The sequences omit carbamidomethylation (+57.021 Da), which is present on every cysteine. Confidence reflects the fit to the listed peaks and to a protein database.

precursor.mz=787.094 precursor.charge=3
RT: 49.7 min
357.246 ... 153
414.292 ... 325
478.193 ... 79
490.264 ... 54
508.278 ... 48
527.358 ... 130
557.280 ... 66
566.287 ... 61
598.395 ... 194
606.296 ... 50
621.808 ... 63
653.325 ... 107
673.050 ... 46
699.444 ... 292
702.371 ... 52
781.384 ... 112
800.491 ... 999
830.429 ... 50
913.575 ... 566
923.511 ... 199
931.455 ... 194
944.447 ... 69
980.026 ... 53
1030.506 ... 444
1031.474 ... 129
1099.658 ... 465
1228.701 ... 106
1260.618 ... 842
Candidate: SDQFKPLDVTEWLTTALGPLK [99%]
Modifications: none; Formula: C109H171N25O33; Monoisotopic mass: 2358.2471 Da; Explained intensity: 72%; Backbone bonds with an ion: 11 of 20; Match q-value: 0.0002; Neutral mass: 2358.260 Da
Peak identities: y_3 357.246; b_4 478.193; y_5 527.358; b_10-H2O^2 557.280; b_10^2 566.287; y_6 598.395; b_5 606.296; b_11-H2O^2 621.808; y_7 699.444; y_8 800.491; y_9 913.575; b_8 931.455; y_10 1099.658; y_11 1228.701; b_11 1260.618

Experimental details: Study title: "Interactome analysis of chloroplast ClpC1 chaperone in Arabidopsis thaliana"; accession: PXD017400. Sample from Arabidopsis thaliana. Protease for the digest: trypsin. Instrument for these spectra: Q Exactive.